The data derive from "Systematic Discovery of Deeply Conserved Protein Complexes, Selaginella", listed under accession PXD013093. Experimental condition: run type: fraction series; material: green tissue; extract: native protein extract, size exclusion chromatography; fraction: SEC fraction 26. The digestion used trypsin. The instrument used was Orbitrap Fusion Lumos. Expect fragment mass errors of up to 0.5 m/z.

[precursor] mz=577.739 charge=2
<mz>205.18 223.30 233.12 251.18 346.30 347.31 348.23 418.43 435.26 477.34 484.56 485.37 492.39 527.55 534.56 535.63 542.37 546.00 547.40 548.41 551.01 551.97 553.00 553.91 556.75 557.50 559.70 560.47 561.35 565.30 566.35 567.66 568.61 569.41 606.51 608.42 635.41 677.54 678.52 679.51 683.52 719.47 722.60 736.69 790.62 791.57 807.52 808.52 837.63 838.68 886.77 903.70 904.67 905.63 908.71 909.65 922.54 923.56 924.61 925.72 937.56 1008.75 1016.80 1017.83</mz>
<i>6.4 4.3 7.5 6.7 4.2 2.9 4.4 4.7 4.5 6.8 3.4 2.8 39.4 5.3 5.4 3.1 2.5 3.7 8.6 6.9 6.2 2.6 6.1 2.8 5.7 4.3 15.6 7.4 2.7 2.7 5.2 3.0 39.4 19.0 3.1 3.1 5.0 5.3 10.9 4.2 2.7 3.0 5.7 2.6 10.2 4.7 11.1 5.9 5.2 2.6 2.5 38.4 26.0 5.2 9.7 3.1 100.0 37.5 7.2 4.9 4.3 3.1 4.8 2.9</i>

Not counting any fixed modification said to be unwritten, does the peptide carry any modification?
Negative.

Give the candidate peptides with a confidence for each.
TMDEMEAEAK
Conf.: 99%

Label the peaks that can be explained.
205.18 is a2 | 347.31 is y3 | 348.23 is b3 | 418.43 is y4 | 477.34 is b4 | 547.40 is y5 | 568.61 is precursor-H2O^2 | 608.42 is b5 | 678.52 is y6 | 679.51 is y6+i | 719.47 is b6-H2O | 790.62 is y7-NH3 or b7-H2O | 807.52 is y7 | 922.54 is y8 | 923.56 is y8+i | 937.56 is b8

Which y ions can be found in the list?
y3, y4, y5, y6, y7 and y8.